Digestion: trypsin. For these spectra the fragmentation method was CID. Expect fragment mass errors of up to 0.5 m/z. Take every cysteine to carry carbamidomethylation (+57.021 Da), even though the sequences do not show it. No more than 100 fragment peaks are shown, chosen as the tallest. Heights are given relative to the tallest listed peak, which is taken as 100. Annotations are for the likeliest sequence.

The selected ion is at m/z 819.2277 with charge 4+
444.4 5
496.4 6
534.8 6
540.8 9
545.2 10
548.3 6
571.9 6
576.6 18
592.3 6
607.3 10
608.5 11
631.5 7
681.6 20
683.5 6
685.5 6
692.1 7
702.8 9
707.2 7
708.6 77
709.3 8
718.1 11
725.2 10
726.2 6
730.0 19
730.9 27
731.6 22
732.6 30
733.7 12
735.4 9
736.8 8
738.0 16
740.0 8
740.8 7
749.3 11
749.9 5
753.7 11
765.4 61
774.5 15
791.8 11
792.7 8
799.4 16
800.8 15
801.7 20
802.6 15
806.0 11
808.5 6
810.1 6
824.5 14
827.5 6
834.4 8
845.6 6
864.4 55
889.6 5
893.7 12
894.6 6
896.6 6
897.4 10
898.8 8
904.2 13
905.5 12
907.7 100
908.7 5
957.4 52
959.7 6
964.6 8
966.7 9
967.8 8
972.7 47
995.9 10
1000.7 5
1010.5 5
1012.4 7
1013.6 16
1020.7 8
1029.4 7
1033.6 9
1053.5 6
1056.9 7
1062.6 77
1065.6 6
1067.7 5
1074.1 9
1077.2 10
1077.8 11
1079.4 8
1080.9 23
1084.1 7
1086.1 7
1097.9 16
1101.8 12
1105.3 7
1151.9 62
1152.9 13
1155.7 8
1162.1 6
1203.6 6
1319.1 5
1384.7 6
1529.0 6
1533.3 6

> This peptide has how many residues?
30 residues.

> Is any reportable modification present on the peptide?
No modifications to list.

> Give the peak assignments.
y4: 496.4
y15(3+) or b11(2+): 576.6
b6: 685.5
y19(3+): 708.6
y20(3+): 732.6
b15(2+): 774.5
b7: 799.4
b16(2+): 824.5
y15(2+): 864.4
y7: 893.7
y7 iso1: 894.6
b8: 896.6
y16-H2O(2+): 898.8
y16(2+): 907.7
y17(2+): 957.4
y8: 964.6
y27(3+): 972.7
y18(2+): 1013.6
y19(2+): 1062.6
y9: 1077.8
y20(2+): 1097.9
b11: 1151.9
b11 iso1: 1152.9
y13: 1529.0

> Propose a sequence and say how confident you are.
* FVLPEVNPALAPLVSVVPLQLIAYYAALHR [98%]

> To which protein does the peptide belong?
Glutamine--fructose-6-phosphate aminotransferase [isomerizing] (glmS, P0CI73), residues 554 to 583.

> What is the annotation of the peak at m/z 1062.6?
Assignment for m/z 1062.6: y19(2+), i.e. the last 19 residues (PLVSVVPLQLIAYYAALHR), charge 2+.

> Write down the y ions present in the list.
y4, y7, y8, y9, y13, y15, y16, y17, y18, y19, y20 and y27.